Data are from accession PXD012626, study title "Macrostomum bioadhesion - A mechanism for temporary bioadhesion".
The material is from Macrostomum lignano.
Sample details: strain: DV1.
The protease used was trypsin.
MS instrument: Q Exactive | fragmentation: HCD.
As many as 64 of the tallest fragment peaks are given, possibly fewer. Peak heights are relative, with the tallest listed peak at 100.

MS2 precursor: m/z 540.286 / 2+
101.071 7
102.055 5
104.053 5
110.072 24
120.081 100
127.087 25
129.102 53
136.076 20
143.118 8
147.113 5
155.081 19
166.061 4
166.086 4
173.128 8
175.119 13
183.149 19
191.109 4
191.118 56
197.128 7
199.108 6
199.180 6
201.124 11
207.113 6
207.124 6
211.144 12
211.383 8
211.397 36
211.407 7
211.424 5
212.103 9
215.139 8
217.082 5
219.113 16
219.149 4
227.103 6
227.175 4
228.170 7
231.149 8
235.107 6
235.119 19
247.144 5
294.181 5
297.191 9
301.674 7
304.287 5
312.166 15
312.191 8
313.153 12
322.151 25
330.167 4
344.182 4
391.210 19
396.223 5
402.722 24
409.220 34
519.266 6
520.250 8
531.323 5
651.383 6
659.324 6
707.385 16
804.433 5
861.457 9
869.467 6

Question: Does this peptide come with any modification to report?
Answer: No modification to report.

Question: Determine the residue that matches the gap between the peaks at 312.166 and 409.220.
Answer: Measured gap 97.054 versus residue mass 97.053: a match to proline (P).

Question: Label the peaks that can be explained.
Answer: 312.166 y3, 409.220 y4, 707.385 y7, 804.433 y8, 402.722 y8 2+, 861.457 y9, 219.113 b2, 391.210 y4-H2O, 520.250 y5-NH3, 191.118 a2, 212.103 int. GPG, 396.223 int. PGLQ, 101.071 imm(Q), 110.072 imm(H), 120.081 imm(F)

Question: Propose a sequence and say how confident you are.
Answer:
#1 AFGPGLQPHGV, 0.99

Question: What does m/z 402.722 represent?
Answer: What appears at m/z 402.722 is y8 2+, namely the last 8 residues (PGLQPHGV), charge 2+.